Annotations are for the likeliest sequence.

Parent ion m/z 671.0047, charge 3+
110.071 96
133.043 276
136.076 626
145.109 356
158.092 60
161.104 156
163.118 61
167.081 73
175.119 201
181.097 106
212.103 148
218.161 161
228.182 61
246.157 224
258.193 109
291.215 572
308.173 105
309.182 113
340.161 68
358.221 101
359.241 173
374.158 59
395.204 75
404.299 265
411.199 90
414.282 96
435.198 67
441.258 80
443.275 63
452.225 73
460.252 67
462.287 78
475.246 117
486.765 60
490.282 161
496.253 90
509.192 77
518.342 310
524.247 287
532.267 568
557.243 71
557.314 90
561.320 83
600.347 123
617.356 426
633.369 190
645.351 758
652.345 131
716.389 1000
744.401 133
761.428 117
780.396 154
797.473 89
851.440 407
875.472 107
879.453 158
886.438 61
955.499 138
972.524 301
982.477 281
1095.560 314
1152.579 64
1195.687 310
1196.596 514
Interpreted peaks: 716.389 is b6+, 645.351 is b5+, 136.076 is immonium Y, 291.215 is y1+, 532.267 is b4+, 617.356 is a5+, 145.109 is tag ion, 518.342 is y3+, 972.524 is y7+, 133.043 is immonium C(cam), 404.299 is y2+, 633.369 is y4+, 879.453 is b7+, 212.103 is int. PN, 955.499 is y7-NH3+, 744.401 is y5-NH3+, 761.428 is y5+, 475.246 is b3+, 258.193 is b1+, 875.472 is y6+, 340.161 is int. PNQ, 486.765 is y7++
Best match: (+144.10)-IGC(+57.02)GIAYC(+57.02)PNQDNLK(+144.10) - 0.99
Chemical formula: C80[13C]6H139N23[15N]2O26S2 | Calculated monoisotopic mass: 2009.9907 Da | Error: +0.8 ppm | Explained intensity: 54% | Bond coverage: 13 of 14 | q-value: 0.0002 | Taxon: Mus musculus | Residues the ladder does not order: G2-C3

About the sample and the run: Organism: Mus musculus. Protease for the digest: trypsin. Instrument = Q Exactive.